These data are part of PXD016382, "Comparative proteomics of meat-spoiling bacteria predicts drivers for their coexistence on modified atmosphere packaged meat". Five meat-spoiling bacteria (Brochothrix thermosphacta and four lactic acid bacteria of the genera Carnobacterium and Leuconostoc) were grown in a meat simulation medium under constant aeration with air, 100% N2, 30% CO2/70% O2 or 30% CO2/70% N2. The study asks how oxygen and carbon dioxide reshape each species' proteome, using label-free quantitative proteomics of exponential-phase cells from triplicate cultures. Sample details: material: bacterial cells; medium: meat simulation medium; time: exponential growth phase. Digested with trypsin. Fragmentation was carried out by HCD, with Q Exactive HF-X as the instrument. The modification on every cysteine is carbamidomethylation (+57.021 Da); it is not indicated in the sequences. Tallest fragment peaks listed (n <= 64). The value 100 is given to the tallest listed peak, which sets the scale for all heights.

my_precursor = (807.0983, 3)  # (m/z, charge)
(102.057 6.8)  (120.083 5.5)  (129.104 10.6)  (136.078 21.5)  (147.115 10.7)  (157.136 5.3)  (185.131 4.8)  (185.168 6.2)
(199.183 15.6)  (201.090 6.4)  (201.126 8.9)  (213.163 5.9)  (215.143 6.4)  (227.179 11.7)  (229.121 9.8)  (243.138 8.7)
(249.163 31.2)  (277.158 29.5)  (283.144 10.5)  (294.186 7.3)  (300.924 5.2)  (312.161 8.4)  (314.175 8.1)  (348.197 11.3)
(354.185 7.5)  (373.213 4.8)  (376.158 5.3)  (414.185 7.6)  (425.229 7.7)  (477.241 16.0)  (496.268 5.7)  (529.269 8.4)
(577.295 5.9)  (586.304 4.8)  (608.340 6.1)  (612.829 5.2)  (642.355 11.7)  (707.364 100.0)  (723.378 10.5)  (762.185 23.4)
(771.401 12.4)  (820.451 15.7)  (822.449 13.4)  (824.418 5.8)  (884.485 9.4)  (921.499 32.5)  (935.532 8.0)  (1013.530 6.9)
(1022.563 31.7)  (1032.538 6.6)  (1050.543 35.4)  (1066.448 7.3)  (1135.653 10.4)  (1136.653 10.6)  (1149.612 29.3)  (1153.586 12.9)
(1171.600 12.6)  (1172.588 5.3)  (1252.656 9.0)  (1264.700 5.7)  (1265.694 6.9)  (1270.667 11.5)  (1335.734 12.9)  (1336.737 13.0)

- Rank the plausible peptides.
  AKDDVIEIEGTVVETLPNAMFK
Estimated confidence: near certain, 99%
Could also be: none

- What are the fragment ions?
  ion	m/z
imm E	102.057
imm F	120.083
y1-H2O	129.104
y1	147.115
int. VI-CO	185.168
int. TV	201.126
int. VI	213.163
int. TL	215.143
int. VE	229.121
int. IE	243.138
y2-NH3	277.158
int. PNA	283.144
y2	294.186
y6 2+	354.185
int. PNAM	414.185
y3	425.229
y4	496.268
b5	529.269
b11-H2O 2+	577.295
b11 2+	586.304
b6	642.355
y6	707.364
b7	771.401
y7	820.451
b8	884.485
y8	921.499
b9	1013.530
y9-H2O	1032.538
y9	1050.543
y10	1149.612
b11-H2O	1153.586
b11	1171.600
b12-H2O	1252.656
b12	1270.667
Likely also present: YLAEISLVDQSFVK, 2+, precursor 806.44. Ions: b3 348.197, b4 477.241, y6 723.378, y7 822.449, y8 935.532, y9 1022.563, y10 1135.653, y11 1264.700, y12 1335.734